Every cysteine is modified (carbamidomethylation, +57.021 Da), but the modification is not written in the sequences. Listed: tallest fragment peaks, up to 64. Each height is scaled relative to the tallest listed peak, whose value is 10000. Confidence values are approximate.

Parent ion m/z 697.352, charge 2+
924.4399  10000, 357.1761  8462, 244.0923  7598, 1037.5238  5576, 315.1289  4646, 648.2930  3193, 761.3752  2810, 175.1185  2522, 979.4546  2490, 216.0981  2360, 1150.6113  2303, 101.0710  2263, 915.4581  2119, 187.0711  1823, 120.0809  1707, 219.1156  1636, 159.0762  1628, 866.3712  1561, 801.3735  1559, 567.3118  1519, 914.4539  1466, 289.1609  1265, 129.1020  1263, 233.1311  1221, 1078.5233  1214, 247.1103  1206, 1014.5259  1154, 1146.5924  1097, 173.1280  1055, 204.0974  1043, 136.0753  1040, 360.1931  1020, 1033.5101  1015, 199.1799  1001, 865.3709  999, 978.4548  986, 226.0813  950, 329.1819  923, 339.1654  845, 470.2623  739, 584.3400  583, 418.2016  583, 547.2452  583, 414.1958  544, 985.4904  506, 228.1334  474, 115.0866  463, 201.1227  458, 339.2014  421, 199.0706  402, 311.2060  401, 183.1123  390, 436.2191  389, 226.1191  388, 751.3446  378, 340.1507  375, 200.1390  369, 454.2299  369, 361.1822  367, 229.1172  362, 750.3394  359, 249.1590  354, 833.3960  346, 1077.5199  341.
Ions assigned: 175.1185 is y1 +R, 289.1609 is y2 +N, 418.2016 is y3 +E, 547.2452 is y4 +E, 648.2930 is y5 +T, 761.3752 is y6 +I, 924.4399 is y7 +Y, 1037.5238 is y8 +I, 1150.6113 is y9 +L, 244.0923 is b2 +NE, 357.1761 is b3 +L, 470.2623 is b4 +I, 226.0813 is b2-H2O, 339.1654 is b3-H2O, 340.1507 is b3-NH3, 216.0981 is a2, 329.1819 is a3, 136.0753 is imm(Y)
Assignment: NELIYITEENR
Conf.: near certain, 99%
Modified residues: none; Elemental formula: C60H96N16O22; Intensity explained: 52%; Protein match: Collagen alpha-6(VI) chain (COL6A6, A0A2B4SLF6); Taxon: Stylophora pistillata; Observed mass: 1392.689 Da
Further peaks fit a co-eluting peptide: DAQVLDELM[Oxidation]GER [z=2] - 187.0711 is b2, 315.1289 is b3, 361.1822 is y3, 414.1958 is b4, 750.3394 is y6, 865.3709 is y7, 978.4548 is y8, 1077.5199 is y9

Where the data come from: The protein sample was treated with trypsin for digestion. For these measurements the instrument was Q Exactive HF.